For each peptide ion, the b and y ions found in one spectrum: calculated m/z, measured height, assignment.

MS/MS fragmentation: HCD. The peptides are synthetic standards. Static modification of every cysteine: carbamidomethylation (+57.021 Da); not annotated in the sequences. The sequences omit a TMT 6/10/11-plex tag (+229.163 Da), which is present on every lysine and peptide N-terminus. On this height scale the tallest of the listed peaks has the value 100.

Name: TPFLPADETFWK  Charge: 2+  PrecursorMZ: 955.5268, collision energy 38
331.218 100 b(1)
376.276 43 y(1)
428.271 2 b(2)
562.355 32 y(2)
575.339 37 b(3)
611.819 3 y(8)++
688.423 24 b(4)
709.423 13 y(3)
810.471 10 y(4)
856.513 1 b(6)
939.514 11 y(5)
971.540 5 b(7)
1054.541 5 y(6)
1100.583 2 b(8)
1125.578 3 y(7)
1201.630 1 b(9)
1222.631 29 y(8)
1335.715 3 y(9)
1579.836 4 y(11)

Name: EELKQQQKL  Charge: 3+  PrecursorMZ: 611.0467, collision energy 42
359.213 81 b(1)
479.802 46 b(4)++
488.255 100 b(2)
489.360 66 y(2)
543.832 34 b(5)++
601.339 38 b(3)
607.861 36 b(6)++
615.900 26 y(6)++
617.418 49 y(3)
671.890 29 b(7)++
736.964 30 y(8)++
745.477 37 y(4)
873.536 31 y(5)
958.597 7 b(4)
1086.656 8 b(5)
1214.714 4 b(6)
1342.773 3 b(7)

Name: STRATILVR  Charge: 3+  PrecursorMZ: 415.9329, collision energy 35
175.119 100 y(1)
274.187 15 y(2)
287.679 30 b(3)++
317.202 10 b(1)
373.722 15 b(5)++
387.271 55 y(3)
418.250 15 b(2)
430.264 60 b(6)++
465.298 10 y(8)++
486.806 85 b(7)++
500.355 30 y(4)
536.340 25 b(8)++
574.351 5 b(3)
601.403 20 y(5)
672.440 20 y(6)

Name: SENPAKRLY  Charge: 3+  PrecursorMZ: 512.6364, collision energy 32
446.245 60 b(2)
488.811 20 y(6)++
543.321 20 b(6)++
545.832 40 y(7)++
560.288 100 b(3)

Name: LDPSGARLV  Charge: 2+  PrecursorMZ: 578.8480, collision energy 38
118.086 1 y(1)
231.170 4 y(2)
343.254 9 b(1)
458.281 84 b(2)
463.766 16 b(7)++
515.330 1 y(5)
520.309 2 b(8)++
555.334 1 b(3)
642.366 4 b(4)
699.415 100 y(7)
770.425 4 b(6)
814.442 5 y(8)

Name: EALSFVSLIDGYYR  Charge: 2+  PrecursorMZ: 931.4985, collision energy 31
175.119 11 y(1)
338.182 3 y(2)
359.213 20 b(1)
430.250 20 b(2)
543.334 23 b(3)
558.267 100 y(4)
630.366 12 b(4)
673.294 4 y(5)
777.434 14 b(5)
786.378 3 y(6)
876.503 18 b(6)
899.462 5 y(7)
963.535 11 b(7)
986.494 16 y(8)
1076.619 8 b(8)
1085.563 12 y(9)
1189.703 5 b(9)
1232.631 9 y(10)
1304.730 48 b(10)
1319.663 23 y(11)
1361.751 2 b(11)
1432.747 11 y(12)
1503.784 18 y(13)
1524.815 4 b(12)
1687.878 3 b(13)

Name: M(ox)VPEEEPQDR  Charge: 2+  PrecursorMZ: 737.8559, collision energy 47
175.119 100 y(1)
290.146 9 y(2)
377.206 27 b(1)
418.204 2 y(3)
476.274 7 b(2)
515.257 86 y(4)
644.300 16 y(5)
773.342 9 y(6)
831.412 1 b(5)
902.385 3 y(7)
999.438 18 y(8)
1098.506 4 y(9)

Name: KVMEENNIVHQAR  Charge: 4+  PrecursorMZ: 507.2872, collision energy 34
175.119 7 y(1)
246.156 4 y(2)
256.140 18 y(4)++
294.218 2 b(1)++
305.675 6 y(5)++
343.752 5 b(2)++
362.217 1 y(6)++
374.215 13 y(3)
409.272 11 b(3)++
473.793 16 b(4)++
511.274 63 y(4)
538.315 25 b(5)++
551.645 1 b(10)+++
594.331 2 b(11)+++
595.336 67 b(6)++
610.342 47 y(5)
652.358 100 b(7)++
708.900 13 b(8)++
723.426 3 y(6)
758.434 3 b(9)++
837.469 1 y(7)